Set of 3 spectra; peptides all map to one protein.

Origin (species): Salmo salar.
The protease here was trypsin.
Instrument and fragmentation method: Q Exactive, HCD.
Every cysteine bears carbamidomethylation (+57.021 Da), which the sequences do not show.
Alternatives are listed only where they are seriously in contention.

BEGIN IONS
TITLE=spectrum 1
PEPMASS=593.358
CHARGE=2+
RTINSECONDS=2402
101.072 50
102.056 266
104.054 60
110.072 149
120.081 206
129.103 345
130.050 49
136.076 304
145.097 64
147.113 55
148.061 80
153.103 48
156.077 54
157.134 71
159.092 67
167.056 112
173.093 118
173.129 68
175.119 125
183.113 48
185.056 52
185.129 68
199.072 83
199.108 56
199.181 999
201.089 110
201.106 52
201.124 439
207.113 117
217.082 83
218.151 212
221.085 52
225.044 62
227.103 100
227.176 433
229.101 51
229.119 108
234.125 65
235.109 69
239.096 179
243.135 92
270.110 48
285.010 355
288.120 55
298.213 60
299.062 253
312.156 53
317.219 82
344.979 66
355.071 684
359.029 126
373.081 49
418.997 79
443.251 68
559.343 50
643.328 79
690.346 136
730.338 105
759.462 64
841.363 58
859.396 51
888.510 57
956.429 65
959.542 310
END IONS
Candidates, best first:
1. LLAESIELVKA 99%
Assignments:
199.181 a2
201.124 y2-NH3
227.176 b2
959.542 y9
102.056 imm E
218.151 y2
317.219 y3
443.251 internal-SIEL
759.462 y7
298.213 b3
888.510 y8
288.120 internal-AES
559.343 y5
270.110 internal-AES-H2O

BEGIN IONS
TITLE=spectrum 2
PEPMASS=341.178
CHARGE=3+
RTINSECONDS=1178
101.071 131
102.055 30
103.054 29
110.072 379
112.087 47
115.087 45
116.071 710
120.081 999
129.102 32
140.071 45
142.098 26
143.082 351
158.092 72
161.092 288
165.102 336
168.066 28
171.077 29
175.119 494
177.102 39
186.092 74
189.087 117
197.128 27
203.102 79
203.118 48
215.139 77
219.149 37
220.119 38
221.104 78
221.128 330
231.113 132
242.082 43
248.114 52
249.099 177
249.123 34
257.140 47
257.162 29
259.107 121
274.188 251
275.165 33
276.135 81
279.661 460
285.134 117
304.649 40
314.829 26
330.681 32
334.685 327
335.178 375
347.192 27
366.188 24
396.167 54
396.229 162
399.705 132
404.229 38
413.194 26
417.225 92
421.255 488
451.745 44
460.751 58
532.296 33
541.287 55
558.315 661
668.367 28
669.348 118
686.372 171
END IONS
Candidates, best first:
1. STFQHFVR 99%
Assignments:
120.081 imm F
558.315 y4
175.119 y1
421.255 y3
279.661 y4 2+
110.072 imm H
335.178 prec-H2O 3+
221.128 internal-TF-CO
161.092 a2
274.188 y2
686.372 y5
231.113 internal-TF-H2O
101.071 imm Q
669.348 y5-NH3
189.087 b2
285.134 internal-HF
417.225 y6 2+
276.135 internal-FQ
158.092 y1-NH3
541.287 y4-NH3
112.087 imm R-NH3
257.140 internal-HF-CO
404.229 y3-NH3
249.123 internal-TF
171.077 b2-H2O
257.162 y2-NH3
413.194 internal-FQH

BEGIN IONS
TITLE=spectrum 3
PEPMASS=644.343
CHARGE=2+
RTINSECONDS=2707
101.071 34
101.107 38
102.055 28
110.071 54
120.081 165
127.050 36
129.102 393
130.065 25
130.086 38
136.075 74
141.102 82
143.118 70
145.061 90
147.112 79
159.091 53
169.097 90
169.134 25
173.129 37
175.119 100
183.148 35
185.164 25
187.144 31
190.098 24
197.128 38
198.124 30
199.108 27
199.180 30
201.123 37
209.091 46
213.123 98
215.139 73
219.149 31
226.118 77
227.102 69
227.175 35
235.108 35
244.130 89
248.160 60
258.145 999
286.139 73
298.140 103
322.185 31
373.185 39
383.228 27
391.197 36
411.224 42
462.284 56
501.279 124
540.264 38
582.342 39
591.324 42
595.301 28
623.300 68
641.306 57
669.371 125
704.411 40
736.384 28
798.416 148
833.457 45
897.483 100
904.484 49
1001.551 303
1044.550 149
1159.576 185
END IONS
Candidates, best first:
1. KDFVESFIFR 99%
Assignments:
1159.576 y9
120.081 imm F
1044.550 y8
798.416 y6
669.371 y5
175.119 y1
897.483 y7
244.130 b2
226.118 b2-H2O
227.102 b2-NH3
582.342 y4
373.185 b3-H2O
101.107 a1
391.197 b3
322.185 y2
102.055 imm E

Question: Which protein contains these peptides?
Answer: Albumin 2-like (LOC106570911, A0A1S3M7K5).

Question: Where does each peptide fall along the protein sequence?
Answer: KDFVESFIFR (148-157), STFQHFVR (201-208), LLAESIELVKA (598-608).

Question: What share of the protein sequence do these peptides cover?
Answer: covered=29; length=608 residues; coverage=5%